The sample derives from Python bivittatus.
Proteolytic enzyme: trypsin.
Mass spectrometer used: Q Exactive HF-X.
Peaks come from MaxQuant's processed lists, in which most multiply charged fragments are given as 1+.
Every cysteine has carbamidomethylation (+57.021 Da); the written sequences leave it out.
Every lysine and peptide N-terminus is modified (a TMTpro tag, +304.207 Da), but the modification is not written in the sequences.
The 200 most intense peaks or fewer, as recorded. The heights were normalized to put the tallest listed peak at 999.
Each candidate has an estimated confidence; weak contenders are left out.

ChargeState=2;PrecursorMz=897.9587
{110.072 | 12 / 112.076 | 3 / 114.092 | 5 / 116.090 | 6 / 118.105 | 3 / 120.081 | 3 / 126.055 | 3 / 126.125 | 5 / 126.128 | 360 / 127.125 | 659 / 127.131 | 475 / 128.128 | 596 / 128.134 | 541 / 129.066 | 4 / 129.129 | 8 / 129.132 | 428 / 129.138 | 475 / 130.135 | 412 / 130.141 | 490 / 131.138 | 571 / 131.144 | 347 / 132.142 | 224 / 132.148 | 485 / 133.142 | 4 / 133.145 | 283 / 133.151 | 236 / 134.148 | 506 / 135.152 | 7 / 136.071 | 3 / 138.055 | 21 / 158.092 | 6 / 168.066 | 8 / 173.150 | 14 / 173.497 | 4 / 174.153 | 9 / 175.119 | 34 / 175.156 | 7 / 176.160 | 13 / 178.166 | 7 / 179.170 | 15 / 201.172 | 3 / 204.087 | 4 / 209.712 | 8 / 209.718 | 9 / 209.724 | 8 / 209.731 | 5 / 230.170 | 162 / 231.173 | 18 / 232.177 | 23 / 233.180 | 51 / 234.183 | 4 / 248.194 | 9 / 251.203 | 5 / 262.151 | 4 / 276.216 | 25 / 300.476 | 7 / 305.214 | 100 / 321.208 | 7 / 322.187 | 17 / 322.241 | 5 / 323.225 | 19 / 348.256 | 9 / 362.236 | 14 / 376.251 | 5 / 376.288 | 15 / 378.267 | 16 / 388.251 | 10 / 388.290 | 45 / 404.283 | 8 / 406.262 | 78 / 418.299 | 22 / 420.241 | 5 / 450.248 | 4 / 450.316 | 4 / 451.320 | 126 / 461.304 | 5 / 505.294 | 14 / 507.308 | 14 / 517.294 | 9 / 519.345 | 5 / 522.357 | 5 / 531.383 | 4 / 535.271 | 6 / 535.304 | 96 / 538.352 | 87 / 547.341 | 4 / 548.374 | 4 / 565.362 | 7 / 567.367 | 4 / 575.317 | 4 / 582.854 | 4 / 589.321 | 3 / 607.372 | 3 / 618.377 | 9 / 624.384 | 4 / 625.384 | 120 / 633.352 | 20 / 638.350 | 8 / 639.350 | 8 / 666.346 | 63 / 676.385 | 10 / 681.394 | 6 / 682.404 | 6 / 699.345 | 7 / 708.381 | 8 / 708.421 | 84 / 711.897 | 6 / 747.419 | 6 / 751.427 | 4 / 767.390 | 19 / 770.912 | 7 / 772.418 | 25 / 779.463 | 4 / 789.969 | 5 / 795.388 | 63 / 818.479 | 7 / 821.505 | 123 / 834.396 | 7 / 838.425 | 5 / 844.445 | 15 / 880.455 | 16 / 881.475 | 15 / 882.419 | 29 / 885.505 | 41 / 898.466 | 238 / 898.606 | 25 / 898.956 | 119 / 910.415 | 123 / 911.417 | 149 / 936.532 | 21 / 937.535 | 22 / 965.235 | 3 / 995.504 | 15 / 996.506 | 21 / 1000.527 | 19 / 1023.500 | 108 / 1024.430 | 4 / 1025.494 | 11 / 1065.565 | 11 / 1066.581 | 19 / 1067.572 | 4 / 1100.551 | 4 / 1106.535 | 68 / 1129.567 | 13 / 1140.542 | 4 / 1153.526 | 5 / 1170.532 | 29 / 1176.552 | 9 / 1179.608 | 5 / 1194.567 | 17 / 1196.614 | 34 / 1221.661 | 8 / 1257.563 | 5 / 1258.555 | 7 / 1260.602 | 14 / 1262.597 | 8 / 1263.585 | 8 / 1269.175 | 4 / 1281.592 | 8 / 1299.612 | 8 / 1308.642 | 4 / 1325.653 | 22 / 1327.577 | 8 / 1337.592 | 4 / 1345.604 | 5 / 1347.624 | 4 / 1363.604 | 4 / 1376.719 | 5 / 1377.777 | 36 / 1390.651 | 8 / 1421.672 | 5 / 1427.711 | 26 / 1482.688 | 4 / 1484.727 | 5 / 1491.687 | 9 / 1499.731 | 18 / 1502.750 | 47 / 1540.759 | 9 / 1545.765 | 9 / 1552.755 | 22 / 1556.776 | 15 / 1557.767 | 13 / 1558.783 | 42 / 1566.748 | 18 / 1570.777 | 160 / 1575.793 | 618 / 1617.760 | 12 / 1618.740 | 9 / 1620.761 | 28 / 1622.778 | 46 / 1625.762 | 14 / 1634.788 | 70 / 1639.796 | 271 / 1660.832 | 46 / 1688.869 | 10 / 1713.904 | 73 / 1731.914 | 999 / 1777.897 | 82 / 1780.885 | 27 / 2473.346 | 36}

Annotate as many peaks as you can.
126.125 is reporter ion, 126.128 is reporter ion, 127.125 is reporter ion, 127.131 is reporter ion, 128.128 is reporter ion, 128.134 is reporter ion, 129.129 is reporter ion, 129.132 is reporter ion, 129.138 is reporter ion, 130.135 is reporter ion, 130.141 is reporter ion, 131.138 is reporter ion, 131.144 is reporter ion, 132.142 is reporter ion, 132.148 is reporter ion, 133.142 is reporter ion, 133.145 is reporter ion, 133.151 is reporter ion, 134.148 is reporter ion, 135.152 is reporter ion, 305.214 is whole tag, 378.267 is a1, 406.262 is b1, 451.320 is y1, 507.308 is a2, 517.294 is b2-H2O, 535.304 is b2, 538.352 is y2, 607.372 is y3-H2O, 625.384 is y3, 638.350 is a3, 666.346 is b3, 708.421 is y4-CH4SO, 767.390 is a4, 772.418 is y4, 795.388 is b4, 821.505 is y5-CH4SO, 882.419 is a5, 885.505 is y5, 910.415 is b5, 936.532 is y6-CH4SO, 937.535 is y6-CH4SO 13C, 995.504 is a6, 1000.527 is y6, 1023.500 is b6, 1106.535 is b7-CH4SO, 1129.567 is y7, 1170.532 is b7, 1196.614 is y8-CH4SO, 1257.563 is b8, 1260.602 is y8, 1325.653 is y9-CH4SO

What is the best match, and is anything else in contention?
TEMEDLM(+15.99)SSK, probability 99%

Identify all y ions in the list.
y1, y2, y3, y4, y5, y6, y7 and y8.

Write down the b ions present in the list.
b1, b2, b3, b4, b5, b6, b7 and b8.

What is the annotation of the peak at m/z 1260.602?
Assignment for m/z 1260.602: y8, i.e. the last 8 residues (MEDLMSSK), charge 1+.